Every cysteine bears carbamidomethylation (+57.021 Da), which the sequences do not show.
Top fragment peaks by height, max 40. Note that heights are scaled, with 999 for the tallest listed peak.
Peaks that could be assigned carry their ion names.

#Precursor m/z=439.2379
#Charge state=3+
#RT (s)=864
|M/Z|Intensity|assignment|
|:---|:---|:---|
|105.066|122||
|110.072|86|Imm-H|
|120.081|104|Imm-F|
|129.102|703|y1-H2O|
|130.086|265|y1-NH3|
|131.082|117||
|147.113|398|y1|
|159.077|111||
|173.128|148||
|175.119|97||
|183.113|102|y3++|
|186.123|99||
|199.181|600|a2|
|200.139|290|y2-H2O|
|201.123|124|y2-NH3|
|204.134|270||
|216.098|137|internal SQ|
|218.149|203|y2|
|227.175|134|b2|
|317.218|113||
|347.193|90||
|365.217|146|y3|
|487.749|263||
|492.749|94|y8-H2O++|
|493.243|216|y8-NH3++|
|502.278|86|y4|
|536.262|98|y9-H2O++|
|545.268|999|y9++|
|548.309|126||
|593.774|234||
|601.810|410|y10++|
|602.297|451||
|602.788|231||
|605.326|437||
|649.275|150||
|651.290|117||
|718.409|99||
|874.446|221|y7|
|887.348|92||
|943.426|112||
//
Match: ILSQDKEHFAK 99%
PTMs: none | Formula: C59H94N16O18 | Calculated mass: 1314.6932 Da | Mass error: -1.0 ppm | Cleavages seen: 7 of 10 | Neutral mass: 1314.692 Da

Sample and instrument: Protease used: trypsin. Spectra from Q Exactive HF.